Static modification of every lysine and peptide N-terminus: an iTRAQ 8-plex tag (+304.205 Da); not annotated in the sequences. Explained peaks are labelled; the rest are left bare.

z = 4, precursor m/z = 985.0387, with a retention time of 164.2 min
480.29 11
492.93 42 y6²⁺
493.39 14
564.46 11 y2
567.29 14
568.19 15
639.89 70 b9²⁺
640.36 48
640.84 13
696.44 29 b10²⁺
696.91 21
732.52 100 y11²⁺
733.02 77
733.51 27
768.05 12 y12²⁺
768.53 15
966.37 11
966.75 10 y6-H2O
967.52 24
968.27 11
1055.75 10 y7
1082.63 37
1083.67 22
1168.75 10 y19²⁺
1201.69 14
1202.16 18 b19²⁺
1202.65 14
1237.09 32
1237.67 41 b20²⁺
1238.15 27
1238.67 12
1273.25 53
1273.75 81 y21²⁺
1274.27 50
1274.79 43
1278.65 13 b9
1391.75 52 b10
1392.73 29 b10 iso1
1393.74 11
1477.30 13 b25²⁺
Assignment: TEADTEQQALPLPDLAEQ[+0.9840]FAPPDVAPPLLIK
Match confidence: 0.30
Competing matches: TEADTEQQALPLPDLAEQFAPPDVAPPLLIK via the M+1 peak [0.30]; TEADTEQ[+0.9840]QALPLPDLAEQFAPPDVAPPLLIK [0.10]; TEADTEQQ[+0.9840]ALPLPDLAEQFAPPDVAPPLLIK [0.05]

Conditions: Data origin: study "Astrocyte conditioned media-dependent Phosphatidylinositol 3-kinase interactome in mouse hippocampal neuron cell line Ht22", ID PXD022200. The sample was taken from Mus musculus. The study asks which proteins bind neuronal PI3K in response to astrocyte-secreted signals. The sample: strain: Ht22; material: cells; extract: PI3K p85 immunoprecipitate; mixed channels: astrocyte conditioned media x3, cell-free media x3, blocking-peptide negative control. The protease used was trypsin. Run on Orbitrap Fusion, fragmented with CID. Fragments were measured at unit resolution, so match them within 0.5 m/z.